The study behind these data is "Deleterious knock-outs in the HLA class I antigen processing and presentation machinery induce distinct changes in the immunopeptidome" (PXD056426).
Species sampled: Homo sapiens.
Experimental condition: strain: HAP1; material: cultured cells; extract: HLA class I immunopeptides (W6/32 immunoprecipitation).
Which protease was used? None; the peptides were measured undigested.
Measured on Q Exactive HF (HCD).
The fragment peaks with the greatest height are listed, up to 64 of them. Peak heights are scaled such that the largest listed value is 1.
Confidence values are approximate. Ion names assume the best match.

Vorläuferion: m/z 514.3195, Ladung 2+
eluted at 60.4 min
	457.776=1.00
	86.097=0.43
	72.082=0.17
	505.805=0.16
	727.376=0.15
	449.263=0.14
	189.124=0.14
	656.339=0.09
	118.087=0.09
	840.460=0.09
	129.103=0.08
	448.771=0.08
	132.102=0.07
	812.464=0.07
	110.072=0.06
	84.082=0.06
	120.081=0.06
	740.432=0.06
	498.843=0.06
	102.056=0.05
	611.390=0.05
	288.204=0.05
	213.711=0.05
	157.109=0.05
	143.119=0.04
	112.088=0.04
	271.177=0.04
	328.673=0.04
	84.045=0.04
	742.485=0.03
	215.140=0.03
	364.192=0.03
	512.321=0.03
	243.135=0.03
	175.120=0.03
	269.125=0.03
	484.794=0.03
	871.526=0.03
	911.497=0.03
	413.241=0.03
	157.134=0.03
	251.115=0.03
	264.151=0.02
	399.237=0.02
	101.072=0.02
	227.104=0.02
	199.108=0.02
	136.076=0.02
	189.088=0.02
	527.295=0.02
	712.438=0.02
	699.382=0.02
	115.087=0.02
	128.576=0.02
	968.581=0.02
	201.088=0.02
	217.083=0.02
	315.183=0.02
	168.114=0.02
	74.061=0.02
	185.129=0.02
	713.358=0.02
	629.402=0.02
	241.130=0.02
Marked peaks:
y1	132.102
y2	288.204
y5	629.402
y6	742.485
y7	871.526
b3	399.237
b4	512.321
b5	611.390
b6	740.432
b7(2+)	448.771
y2-NH3	271.177
b2-NH3	269.125
a6	712.438
parent-NH3(2+)	505.805
imm V	72.082
imm E-H2O	84.045
imm L/I	86.097
imm E	102.056
imm R-NH3	112.088
Suggested sequence: RELLVERL
Certainty: 70%
Not ruled out: LERIVERL (30%)
Apparently also in the isolation window: REIQEAIAV (2+, m/z 514.79): y1 118.087, y2 189.124, b4 527.295, b5 656.339, b6 727.376, b7 840.460, b8 911.497